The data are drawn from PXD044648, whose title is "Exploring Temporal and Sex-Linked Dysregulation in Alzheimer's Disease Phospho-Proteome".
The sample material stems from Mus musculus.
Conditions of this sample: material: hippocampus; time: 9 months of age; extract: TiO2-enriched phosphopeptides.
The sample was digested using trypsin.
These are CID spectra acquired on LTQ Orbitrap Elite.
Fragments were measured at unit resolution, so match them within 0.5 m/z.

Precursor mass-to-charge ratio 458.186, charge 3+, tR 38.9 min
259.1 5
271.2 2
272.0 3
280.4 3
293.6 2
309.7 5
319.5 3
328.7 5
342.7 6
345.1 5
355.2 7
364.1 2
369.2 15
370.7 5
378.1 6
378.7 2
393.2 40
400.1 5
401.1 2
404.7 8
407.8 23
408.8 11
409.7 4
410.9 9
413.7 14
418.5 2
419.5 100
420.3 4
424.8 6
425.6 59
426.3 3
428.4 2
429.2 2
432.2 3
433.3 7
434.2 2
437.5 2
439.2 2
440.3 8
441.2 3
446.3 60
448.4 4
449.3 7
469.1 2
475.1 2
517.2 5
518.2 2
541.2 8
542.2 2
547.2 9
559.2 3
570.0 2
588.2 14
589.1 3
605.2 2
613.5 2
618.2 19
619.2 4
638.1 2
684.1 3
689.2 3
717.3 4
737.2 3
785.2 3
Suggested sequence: QC(+57.02)EGITS(+79.97)PEGSK
Est. probability: 0.99
Close rivals: none
Chemical formula: C51H86N15O25PS
Calculated monoisotopic mass: 1371.5378 Da
Share of listed intensity explained: 39%
Bonds covered: 3 of 11
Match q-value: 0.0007
Observed mass: 1371.536 Da
Order not fixed by the main ion series: Q1-G4, T6-S7, P8-K12
Labelled peaks:
259.1 5 none
271.2 2 none
272.0 3 none
280.4 3 none
293.6 2 none
309.7 5 none
319.5 3 none
328.7 5 none
342.7 6 none
345.1 5 none
355.2 7 none
364.1 2 none
369.2 15 none
370.7 5 none
378.1 6 none
378.7 2 none
393.2 40 y7(2+)
400.1 5 none
401.1 2 none
404.7 8 none
407.8 23 none
408.8 11 none
409.7 4 none
410.9 9 none
413.7 14 none
418.5 2 none
419.5 100 b7-H2O(2+)
420.3 4 none
424.8 6 none
425.6 59 precursor-H3PO4(3+)
426.3 3 none
428.4 2 none
429.2 2 none
432.2 3 none
433.3 7 none
434.2 2 none
437.5 2 none
439.2 2 none
440.3 8 none
441.2 3 none
446.3 60 none
448.4 4 none
449.3 7 none
469.1 2 none
475.1 2 b4
517.2 5 y5
518.2 2 none
541.2 8 none
542.2 2 none
547.2 9 none
559.2 3 none
570.0 2 none
588.2 14 b5
589.1 3 b5 iso1
605.2 2 none
613.5 2 none
618.2 19 none
619.2 4 none
638.1 2 none
684.1 3 none
689.2 3 none
717.3 4 none
737.2 3 none
785.2 3 none